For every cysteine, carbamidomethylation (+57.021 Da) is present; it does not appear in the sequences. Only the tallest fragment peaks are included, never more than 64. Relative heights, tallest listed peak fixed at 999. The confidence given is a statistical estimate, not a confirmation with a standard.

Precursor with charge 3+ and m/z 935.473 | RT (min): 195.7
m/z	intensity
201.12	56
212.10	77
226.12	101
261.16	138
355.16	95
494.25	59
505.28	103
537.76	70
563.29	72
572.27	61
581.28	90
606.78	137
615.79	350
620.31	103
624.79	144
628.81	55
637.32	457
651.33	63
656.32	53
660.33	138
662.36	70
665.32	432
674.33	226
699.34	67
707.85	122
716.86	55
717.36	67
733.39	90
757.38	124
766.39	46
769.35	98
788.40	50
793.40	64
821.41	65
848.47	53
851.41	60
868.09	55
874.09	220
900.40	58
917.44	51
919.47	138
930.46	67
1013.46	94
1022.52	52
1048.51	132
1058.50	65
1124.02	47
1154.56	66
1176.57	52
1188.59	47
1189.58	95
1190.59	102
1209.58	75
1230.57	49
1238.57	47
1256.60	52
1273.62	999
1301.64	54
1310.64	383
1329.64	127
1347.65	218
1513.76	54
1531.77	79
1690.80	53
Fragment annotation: internal PN 212.10, internal PQ 226.12, y2 261.16, internal PQE 355.16, y4 505.28, internal PNTHL 563.29, y5 620.31, y10-NH3 2+ 628.81, y10 2+ 637.32, internal PNTHLV 662.36, b14-H2O 2+ 707.85, b14 2+ 716.86, b14 2+ 13C 717.36, y6 733.39, b15-H2O 2+ 757.38, b15 2+ 766.39, internal PQEWLD 769.35, y23 3+ 874.09, y7 919.47, y8 1048.51, y20 2+ 1154.56, y9 1176.57, y10-NH3 1256.60, y10 1273.62, y23-H2O 2+ 1301.64, y23 2+ 1310.64, b24 2+ 1329.64, b15-H2O 1513.76, b15 1531.77, y15 1690.80
Sequences that fit:
1. AIPNTHLVMHGSSSVPQEWLDMINK 0.99
Modified residues: none; Intensity explained: 56%; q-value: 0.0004

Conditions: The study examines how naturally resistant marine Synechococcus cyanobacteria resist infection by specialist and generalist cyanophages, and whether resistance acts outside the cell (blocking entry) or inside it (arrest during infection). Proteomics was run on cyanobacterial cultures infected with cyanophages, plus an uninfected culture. Sample details: organism: Synechococcus; treatment: cyanophage infection. Proteolytic enzyme: trypsin. These are HCD spectra acquired on Q Exactive.